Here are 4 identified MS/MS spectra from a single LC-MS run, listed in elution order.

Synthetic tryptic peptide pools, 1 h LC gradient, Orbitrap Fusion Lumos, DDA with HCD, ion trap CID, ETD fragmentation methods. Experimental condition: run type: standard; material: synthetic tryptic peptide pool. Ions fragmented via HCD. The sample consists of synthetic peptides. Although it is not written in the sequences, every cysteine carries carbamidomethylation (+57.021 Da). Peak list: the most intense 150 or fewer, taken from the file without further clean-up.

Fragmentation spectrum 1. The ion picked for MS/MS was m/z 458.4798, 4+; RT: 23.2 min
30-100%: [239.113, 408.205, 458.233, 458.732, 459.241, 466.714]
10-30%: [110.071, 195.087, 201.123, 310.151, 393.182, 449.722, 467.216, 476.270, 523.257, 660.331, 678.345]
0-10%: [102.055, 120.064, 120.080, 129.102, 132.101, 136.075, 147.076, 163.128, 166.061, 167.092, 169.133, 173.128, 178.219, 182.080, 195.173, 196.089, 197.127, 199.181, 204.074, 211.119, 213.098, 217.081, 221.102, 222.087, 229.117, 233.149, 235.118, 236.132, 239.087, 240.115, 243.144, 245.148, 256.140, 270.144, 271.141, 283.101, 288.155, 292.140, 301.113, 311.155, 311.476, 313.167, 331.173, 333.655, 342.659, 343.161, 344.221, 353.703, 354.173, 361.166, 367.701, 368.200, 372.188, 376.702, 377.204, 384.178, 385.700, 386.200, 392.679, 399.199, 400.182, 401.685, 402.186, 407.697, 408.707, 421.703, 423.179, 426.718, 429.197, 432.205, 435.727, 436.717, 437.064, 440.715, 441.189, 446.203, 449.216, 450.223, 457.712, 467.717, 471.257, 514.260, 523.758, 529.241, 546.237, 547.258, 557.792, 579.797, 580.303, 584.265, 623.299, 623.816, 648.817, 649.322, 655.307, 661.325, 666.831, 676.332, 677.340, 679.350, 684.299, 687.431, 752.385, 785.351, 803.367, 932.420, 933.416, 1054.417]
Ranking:
* VEGGGVSSLLPNHHHPHG (confidence 99%)
PTMs: none | Molecular formula: C79H119N27O24 | Theoretical neutral mass: 1829.8921 Da | Bond coverage: 10 of 17 | Order taken from the database: V1-E2, P11-N12, H17-G18
Identified fragments:
213.098	y_2
310.151	y_3
584.265	y_5
361.166	y_6^2
932.420	y_8
466.714	y_8^2
311.476	y_8^3
523.257	y_9^2
579.797	y_10^2
666.831	y_12^2
229.117	b_2
400.182	b_5
195.087	y_2-18
292.140	y_3-18
429.197	y_4-18
655.307	b_8-18
201.123	a_2
372.188	a_5
270.144	internal SSL-18
271.141	internal GGGV
288.155	internal SSL
301.113	internal EGGG
102.055	imm. E
110.071	imm. H
196.089	y_2-18+i
311.155	y_3+i
467.216	y_8^2+i
467.717	y_8^2+2i
523.758	y_9^2+i
580.303	y_10^2+i
933.416	y_8+i

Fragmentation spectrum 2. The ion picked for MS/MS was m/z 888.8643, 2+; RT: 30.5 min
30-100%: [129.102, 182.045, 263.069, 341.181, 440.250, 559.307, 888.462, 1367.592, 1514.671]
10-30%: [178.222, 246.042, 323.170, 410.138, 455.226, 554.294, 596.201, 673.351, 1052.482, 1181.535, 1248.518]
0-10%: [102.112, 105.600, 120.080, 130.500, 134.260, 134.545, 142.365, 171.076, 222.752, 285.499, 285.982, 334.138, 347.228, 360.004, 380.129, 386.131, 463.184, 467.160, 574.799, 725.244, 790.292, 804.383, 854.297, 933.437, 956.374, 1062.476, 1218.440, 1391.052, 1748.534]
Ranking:
* DM(ox)FGEEESYNPDKVT (confidence 99%)
PTMs: oxidation on M2 | Molecular formula: C75H109N17O31S | Theoretical neutral mass: 1775.7196 Da | Bond coverage: 9 of 14 | Order taken from the database: D1-M2, S8-Y9, P11-D12, K13-T15
Identified fragments:
347.228	y_3
559.307	y_5
673.351	y_6
1052.482	y_9
1181.535	y_10
1367.592	y_12
1514.671	y_13
263.069	b_2
410.138	b_3
467.160	b_4
596.201	b_5
725.244	b_6
854.297	b_7
1218.440	b_10
790.292	b_7-64
334.138	internal FGE
341.181	internal PDK
440.250	internal PDKV
455.226	internal NPDK
463.184	internal FGEE
120.080	imm. F

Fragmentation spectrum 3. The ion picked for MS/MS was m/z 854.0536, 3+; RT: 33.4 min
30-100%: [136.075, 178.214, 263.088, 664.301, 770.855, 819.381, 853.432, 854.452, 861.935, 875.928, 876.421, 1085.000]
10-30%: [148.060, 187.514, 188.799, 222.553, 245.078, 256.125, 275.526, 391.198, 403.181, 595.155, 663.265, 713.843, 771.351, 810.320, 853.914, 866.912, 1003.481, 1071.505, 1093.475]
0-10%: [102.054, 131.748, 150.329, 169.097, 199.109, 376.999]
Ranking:
* GDGNHTLFHNPHVNPLPTGYEDE (confidence 90%)
PTMs: none | Molecular formula: C112H158N32O38 | Theoretical neutral mass: 2559.1415 Da | Bond coverage: 10 of 22 | Order taken from the database: G1-N10, P11-H12, P17-G19
Identified fragments:
148.060	y_1
263.088	y_2
810.320	y_7
1093.475	b_10
664.301	b_12^2
713.843	b_13^2
770.855	b_14^2
819.381	b_15^2
875.928	b_16^2
1003.481	b_19^2
1085.000	b_20^2
245.078	y_2-18
866.912	b_16-18^2
199.109	internal PT
663.265	internal PTGYED
102.054	imm. E
136.075	imm. Y
771.351	b_14^2+i

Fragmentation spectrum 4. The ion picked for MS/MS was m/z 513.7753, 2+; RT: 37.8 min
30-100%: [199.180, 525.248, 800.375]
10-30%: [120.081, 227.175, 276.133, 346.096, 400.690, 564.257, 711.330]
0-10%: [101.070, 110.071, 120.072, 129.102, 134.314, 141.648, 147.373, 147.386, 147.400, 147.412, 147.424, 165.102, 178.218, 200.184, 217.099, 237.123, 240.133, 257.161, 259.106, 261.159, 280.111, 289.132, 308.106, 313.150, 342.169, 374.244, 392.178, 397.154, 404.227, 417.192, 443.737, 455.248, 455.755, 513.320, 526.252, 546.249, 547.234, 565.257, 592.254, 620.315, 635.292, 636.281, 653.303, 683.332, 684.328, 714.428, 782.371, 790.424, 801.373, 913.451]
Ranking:
* LIFQKCFA (confidence 99%)
PTMs: only the fixed ones | Molecular formula: C49H75N11O11S | Theoretical neutral mass: 1025.5368 Da | Bond coverage: 6 of 7 | Order taken from the database: F7-A8
Identified fragments:
237.123	y_2
397.154	y_3
525.248	y_4
653.303	y_5
800.375	y_6
400.690	y_6^2
913.451	y_7
227.175	b_2
374.244	b_3
790.424	b_6
636.281	y_5-17
392.178	y_6-17^2
199.180	a_2
257.161	internal QK
261.159	internal IF
276.133	internal FQ
280.111	internal CF-28
289.132	internal KC
308.106	internal CF
404.227	internal FQK
417.192	internal QKC
564.257	internal FQKC
101.070	imm. Q
120.081	imm. F
200.184	a_2+i
526.252	y_4+i
565.257	internal FQKC+i
801.373	y_6+i